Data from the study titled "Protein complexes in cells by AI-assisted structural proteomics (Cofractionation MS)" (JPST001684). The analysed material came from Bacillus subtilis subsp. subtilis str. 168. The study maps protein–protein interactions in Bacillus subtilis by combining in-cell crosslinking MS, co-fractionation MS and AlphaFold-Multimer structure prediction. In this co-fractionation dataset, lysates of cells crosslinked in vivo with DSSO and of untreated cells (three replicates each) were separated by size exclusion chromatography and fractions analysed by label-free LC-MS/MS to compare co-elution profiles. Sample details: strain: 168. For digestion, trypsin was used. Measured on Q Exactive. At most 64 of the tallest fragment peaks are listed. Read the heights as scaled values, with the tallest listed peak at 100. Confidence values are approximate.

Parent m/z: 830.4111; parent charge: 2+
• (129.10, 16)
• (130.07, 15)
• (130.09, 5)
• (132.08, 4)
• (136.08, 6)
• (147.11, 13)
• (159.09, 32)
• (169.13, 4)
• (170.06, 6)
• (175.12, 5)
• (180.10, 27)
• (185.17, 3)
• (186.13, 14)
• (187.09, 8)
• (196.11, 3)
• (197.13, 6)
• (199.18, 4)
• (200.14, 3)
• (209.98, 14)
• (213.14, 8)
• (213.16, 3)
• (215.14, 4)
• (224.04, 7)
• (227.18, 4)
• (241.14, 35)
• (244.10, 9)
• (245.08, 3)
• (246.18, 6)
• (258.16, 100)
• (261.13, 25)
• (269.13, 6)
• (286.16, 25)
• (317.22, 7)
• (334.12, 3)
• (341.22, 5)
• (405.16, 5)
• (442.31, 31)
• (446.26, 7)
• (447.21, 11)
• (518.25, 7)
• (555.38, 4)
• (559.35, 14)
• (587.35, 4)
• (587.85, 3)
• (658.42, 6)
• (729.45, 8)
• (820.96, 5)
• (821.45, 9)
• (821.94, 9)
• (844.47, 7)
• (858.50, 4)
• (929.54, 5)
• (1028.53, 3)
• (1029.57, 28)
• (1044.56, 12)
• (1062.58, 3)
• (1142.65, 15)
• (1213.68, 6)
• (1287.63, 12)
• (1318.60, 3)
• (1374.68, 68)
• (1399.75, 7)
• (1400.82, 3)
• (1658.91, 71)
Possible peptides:
1) WVSGGEDAEAVLEGLK (confident, 99%)
Formula: C73H114N18O26
Error: -4.5 ppm
Intensity explained: 40%
Bonds covered: 10 of 15
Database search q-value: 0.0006
From protein: Isochorismate synthase MenF (menF, P23973)
Stretches of unproven order: W1-V2, S3-E6, G14-L15
Peak identities: [(147.11, "y1"), (317.22, "y3"), (446.26, "y4"), (559.35, "y5"), (658.42, "y6"), (729.45, "y7"), (858.50, "y8"), (929.54, "y9"), (1044.56, "y10"), (1374.68, "y14"), (286.16, "b2"), (129.10, "y1-H2O"), (130.09, "y1-NH3"), (258.16, "a2"), (159.09, "imm(W)")]